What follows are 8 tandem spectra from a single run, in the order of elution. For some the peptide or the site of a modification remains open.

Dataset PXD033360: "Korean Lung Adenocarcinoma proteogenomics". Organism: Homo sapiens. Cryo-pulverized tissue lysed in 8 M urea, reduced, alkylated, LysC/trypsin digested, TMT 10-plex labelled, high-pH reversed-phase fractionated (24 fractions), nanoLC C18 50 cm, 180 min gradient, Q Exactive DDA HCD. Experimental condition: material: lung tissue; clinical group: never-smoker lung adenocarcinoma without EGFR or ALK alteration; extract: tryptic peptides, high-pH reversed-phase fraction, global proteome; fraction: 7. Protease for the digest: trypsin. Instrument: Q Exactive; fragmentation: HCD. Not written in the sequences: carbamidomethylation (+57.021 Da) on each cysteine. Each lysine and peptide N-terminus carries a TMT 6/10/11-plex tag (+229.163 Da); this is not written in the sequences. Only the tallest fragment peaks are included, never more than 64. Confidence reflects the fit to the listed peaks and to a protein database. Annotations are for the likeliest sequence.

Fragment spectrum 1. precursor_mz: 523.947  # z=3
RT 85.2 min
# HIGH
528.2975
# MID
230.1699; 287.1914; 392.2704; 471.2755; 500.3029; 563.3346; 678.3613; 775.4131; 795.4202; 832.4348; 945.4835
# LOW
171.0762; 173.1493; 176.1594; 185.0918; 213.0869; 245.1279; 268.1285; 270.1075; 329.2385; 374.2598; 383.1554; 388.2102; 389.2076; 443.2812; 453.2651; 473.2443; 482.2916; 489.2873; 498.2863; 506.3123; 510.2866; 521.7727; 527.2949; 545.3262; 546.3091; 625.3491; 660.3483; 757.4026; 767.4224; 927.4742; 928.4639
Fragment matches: none
Putative peptide: no peptide assigned

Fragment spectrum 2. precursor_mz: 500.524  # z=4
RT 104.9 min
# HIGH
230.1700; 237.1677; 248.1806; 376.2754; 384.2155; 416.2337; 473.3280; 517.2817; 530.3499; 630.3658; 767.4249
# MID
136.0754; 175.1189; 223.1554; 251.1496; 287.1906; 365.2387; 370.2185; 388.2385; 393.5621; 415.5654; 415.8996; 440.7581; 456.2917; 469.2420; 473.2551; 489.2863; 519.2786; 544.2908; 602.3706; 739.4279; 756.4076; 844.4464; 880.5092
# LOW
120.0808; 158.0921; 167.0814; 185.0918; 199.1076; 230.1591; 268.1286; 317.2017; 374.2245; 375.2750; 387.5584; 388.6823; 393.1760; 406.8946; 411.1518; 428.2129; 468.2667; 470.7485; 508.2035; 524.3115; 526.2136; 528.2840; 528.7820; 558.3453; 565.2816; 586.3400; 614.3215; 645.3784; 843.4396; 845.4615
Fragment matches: 376.2754 = y1 +K; 473.3280 = y2 +P; 237.1677 = y2(2+); 530.3499 = y3 +G; 645.3784 = y4 +N[Deamidated]; 287.1906 = b1 +G; 416.2337 = b2 +E; 517.2817 = b3 +T; 630.3658 = b4 +I; 767.4249 = b5 +H; 384.2155 = b5(2+); 880.5092 = b6 +I; 440.7581 = b6(2+); 489.2863 = b7(2+) +P; 756.4076 = y5-H2O; 388.2385 = a2; 602.3706 = a4; 739.4279 = a5; 199.1076 = PT internal; 223.1554 = IH-CO internal; 251.1496 = IH internal; 230.1700 = intact tag
Putative peptide: GETIHIPTM[Oxidation]EN[Deamidated]GPK
Probability correct: 50%
Not ruled out: GETIHIPTM[Oxidation]ENGPK at M+1 [40%]

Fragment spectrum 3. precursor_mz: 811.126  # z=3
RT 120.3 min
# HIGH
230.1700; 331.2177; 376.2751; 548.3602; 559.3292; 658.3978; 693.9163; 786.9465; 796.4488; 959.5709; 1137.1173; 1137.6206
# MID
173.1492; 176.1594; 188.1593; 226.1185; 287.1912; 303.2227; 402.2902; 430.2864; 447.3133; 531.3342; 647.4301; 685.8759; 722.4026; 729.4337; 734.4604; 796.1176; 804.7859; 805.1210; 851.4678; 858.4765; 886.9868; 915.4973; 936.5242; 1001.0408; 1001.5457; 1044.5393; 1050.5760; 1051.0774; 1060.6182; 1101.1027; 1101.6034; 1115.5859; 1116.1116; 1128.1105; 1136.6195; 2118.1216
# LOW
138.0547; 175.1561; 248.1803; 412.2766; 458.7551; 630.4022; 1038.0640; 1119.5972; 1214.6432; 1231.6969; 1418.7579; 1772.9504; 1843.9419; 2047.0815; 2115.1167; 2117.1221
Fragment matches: 376.2751 = y1 +K; 447.3133 = y2 +A; 548.3602 = y3 +T; 647.4301 = y4 +V; 734.4604 = y5 +S; 959.5709 = y7 +PQ; 1060.6182 = y8 +T; 693.9163 = y11(2+) +AVR; 786.9465 = y13(2+) +GE; 851.4678 = y14(2+) +E; 886.9868 = y15(2+) +A; 936.5242 = y16(2+) +V; 1001.0408 = y17(2+) +E; 1050.5760 = y18(2+) +V; 331.2177 = b1 +T; 430.2864 = b2 +V; 559.3292 = b3 +E; 658.3978 = b4 +V; 729.4337 = b5 +A; 858.4765 = b6 +E; 915.4973 = b7 +G; 1044.5393 = b8 +E; 1115.5859 = b9 +A; 1214.6432 = b10 +V; 685.8759 = b11(2+) +R; 630.4022 = y4-NH3; 412.2766 = b2-H2O; 303.2227 = a1; 402.2902 = a2; 531.3342 = a3; 804.7859 = prec-H2O(3+); 805.1210 = prec-NH3(3+); 226.1185 = PQ internal; 230.1700 = intact tag; 1001.5457 = y17(2+) M+1; 1051.0774 = y18(2+) M+1
Putative peptide: TVEVAEGEAVRTPQSVTAK at M+1
Probability correct: 99%

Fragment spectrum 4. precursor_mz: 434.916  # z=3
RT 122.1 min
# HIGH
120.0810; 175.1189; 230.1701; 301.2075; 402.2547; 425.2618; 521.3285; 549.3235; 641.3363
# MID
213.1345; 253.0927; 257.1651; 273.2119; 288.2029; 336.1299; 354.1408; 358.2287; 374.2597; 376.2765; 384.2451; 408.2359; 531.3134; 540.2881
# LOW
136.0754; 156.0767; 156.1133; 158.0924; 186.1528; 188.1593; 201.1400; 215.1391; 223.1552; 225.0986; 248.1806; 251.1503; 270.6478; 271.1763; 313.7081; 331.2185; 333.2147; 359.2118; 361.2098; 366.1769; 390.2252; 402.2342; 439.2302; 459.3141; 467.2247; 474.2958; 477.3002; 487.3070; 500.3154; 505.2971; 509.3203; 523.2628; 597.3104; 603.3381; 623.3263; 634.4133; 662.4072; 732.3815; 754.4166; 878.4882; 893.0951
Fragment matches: 175.1189 = y1 +R; 288.2029 = y2 +I; 425.2618 = y3 +H; 213.1345 = y3(2+); 540.2881 = y4 +D; 270.6478 = y4(2+); 641.3363 = y5 +T; 754.4166 = y6 +I; 301.2075 = b1 +A; 402.2547 = b2 +T; 549.3235 = b3 +F; 662.4072 = b4 +I; 878.4882 = b6 +TD; 158.0924 = y1-NH3; 271.1763 = y2-NH3; 408.2359 = y3-NH3; 523.2628 = y4-NH3; 623.3263 = y5-H2O; 384.2451 = b2-H2O; 531.3134 = b3-H2O; 273.2119 = a1; 374.2597 = a2; 521.3285 = a3; 634.4133 = a4; 215.1391 = IT internal; 223.1552 = HI-CO internal; 225.0986 = DH-CO internal; 251.1503 = HI internal; 253.0927 = DH internal; 336.1299 = TDH-H2O internal; 354.1408 = TDH internal; 366.1769 = DHI internal; 467.2247 = ITDH internal; 120.0810 = imm F; 230.1701 = intact tag
Putative peptide: ATFITDHIR
Probability correct: 99%

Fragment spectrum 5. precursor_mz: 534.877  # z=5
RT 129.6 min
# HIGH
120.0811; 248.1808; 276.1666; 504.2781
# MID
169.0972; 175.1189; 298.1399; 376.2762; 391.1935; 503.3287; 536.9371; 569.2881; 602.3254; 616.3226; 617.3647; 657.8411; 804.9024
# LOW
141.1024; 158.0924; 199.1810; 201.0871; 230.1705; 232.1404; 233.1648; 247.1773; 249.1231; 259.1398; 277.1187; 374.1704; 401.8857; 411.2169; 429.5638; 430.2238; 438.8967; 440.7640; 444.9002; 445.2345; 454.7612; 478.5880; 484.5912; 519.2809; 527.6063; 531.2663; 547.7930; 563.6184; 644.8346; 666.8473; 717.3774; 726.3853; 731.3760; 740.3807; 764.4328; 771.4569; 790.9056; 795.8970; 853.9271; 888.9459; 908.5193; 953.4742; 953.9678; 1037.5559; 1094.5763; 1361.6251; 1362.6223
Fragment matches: 175.1189 = y1 +R; 276.1666 = y2 +T; 391.1935 = y3 +D; 504.2781 = y4 +I; 617.3647 = y5 +I; 764.4328 = y6 +F; 771.4569 = b6; 908.5193 = b7 +H; 454.7612 = b7(2+); 1037.5559 = b8 +E; 519.2809 = b8(2+); 1094.5763 = b9 +G; 547.7930 = b9(2+); 616.3226 = b10(2+) +H; 411.2169 = b10(3+); 666.8473 = b11(2+) +T; 444.9002 = b11(3+); 740.3807 = b12(2+) +F; 804.9024 = b13(2+) +E; 536.9371 = b13(3+); 569.2881 = b14(3+) +P; 888.9459 = b15(2+) +A; 953.4742 = b16(2+) +E; 158.0924 = y1-NH3; 259.1398 = y2-NH3; 374.1704 = y3-NH3; 657.8411 = b11-H2O(2+); 731.3760 = b12-H2O(2+); 795.8970 = b13-H2O(2+); 531.2663 = prec-NH3(5+); 141.1024 = PA-CO internal; 169.0972 = PA internal; 201.0871 = AE internal; 249.1231 = TF internal; 277.1187 = FE internal; 298.1399 = EPA internal; 120.0811 = imm F; 230.1705 = intact tag; 445.2345 = b11(3+) M+1; 953.9678 = b16(2+) M+1
Putative peptide: VSGQGLHEGHTFEPAEFIIDTR at M+1
Probability correct: 99%

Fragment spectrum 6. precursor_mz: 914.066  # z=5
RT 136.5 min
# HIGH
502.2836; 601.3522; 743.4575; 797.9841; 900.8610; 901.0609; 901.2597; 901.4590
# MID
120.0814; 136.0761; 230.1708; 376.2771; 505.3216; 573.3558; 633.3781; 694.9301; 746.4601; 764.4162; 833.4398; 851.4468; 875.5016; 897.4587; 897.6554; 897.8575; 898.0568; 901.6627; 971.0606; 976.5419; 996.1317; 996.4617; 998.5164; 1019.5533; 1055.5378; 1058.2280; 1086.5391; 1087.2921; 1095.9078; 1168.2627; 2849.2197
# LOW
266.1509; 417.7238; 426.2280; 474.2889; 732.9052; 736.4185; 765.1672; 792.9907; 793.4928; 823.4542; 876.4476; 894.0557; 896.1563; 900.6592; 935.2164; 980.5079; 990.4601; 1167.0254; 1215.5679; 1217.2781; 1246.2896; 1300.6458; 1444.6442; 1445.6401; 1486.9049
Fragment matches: 376.2771 = y1 +K; 505.3216 = y2 +E; 633.3781 = y3 +Q; 746.4601 = y4 +L; 875.5016 = y5 +E; 694.9301 = y8(2+) +GKV; 743.4575 = y9(2+) +P; 792.9907 = y10(2+) +V; 502.2836 = b3 +SGQ; 601.3522 = b4 +V; 764.4162 = b5 +Y; 851.4468 = b6 +S; 998.5164 = b7 +F; 1055.5378 = b8 +G; 1215.5679 = b9 +C; 1444.6442 = b11 +ND; 833.4398 = b6-H2O; 980.5079 = b7-H2O; 474.2889 = a3; 573.3558 = a4; 736.4185 = a5; 823.4542 = a6; 900.6592 = prec-CH4SO(5+); 120.0814 = imm F; 136.0761 = imm Y; 230.1708 = intact tag; 793.4928 = y10(2+) M+1; 900.8610 = prec-CH4SO(5+) M+1; 901.0609 = prec-CH4SO(5+) M+2; 901.2597 = prec-CH4SO(5+) M+3; 1445.6401 = b11 M+1
Putative peptide: SGQVYSFGCNDEGALGRDTSVEGSEM[Oxidation]VPGKVELQEK at M+3
Probability correct: 85%
Not ruled out: another sequence or form [15%]

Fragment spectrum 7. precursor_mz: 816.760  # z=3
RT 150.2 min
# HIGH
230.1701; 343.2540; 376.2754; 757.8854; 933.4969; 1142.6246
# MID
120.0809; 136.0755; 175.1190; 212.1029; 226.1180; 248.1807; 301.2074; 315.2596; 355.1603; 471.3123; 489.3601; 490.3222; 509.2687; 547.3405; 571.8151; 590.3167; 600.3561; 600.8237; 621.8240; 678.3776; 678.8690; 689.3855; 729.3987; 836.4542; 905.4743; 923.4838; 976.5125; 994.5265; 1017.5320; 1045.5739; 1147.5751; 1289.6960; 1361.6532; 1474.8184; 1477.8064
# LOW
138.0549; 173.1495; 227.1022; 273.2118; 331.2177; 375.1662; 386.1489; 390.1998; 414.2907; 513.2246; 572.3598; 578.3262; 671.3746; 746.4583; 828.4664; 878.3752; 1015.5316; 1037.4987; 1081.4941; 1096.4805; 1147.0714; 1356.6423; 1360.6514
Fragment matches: 175.1190 = y1 +R; 933.4969 = y7; 301.2074 = b1 +A; 414.2907 = b2 +L; 471.3123 = b3 +G; 600.3561 = b4 +E; 729.3987 = b5 +E; 828.4664 = b6 +V; 600.8237 = b9(2+) +TRD; 757.8854 = b12(2+) +QAD; 273.2118 = a1; 572.3598 = a4; 386.1489 = PQC internal; 120.0809 = imm F; 230.1701 = intact tag
Putative peptide: ALGEEVTRDQADPQCLFLR at M+1
Probability correct: 99%

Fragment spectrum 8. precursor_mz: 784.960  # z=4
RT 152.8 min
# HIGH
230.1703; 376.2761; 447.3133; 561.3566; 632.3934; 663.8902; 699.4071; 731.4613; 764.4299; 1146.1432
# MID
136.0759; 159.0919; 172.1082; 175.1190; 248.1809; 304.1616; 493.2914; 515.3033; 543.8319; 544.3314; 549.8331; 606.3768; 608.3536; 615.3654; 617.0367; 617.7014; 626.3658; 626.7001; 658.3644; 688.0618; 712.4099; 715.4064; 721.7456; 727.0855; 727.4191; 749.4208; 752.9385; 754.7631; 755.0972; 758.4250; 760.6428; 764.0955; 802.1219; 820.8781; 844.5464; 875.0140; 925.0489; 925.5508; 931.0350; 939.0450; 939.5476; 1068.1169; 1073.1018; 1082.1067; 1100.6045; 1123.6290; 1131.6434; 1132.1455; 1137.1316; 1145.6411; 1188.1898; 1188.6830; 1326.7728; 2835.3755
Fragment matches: 376.2761 = y1 +K; 447.3133 = y2 +A; 561.3566 = y3 +N; 632.3934 = y4 +A; 731.4613 = y5 +V; 844.5464 = y6 +I; 515.3033 = b3 +GLD; 875.0140 = b13(2+); 939.0450 = b14(2+) +Q; 626.3658 = b14(3+); 1145.6411 = b18(2+); 764.0955 = b18(3+); 544.3314 = y3-NH3; 615.3654 = y4-NH3; 752.9385 = b11-NH3(2+); 1073.1018 = b17-NH3(2+); 1137.1316 = b18-NH3(2+); 230.1703 = intact tag; 626.7001 = b14(3+) M+1; 764.4299 = b18(3+) M+1; 939.5476 = b14(2+) M+1; 1146.1432 = b18(2+) M+1
Putative peptide: GLDRIEERLPILNQPSTQIVANAK at M+3
Probability correct: 90%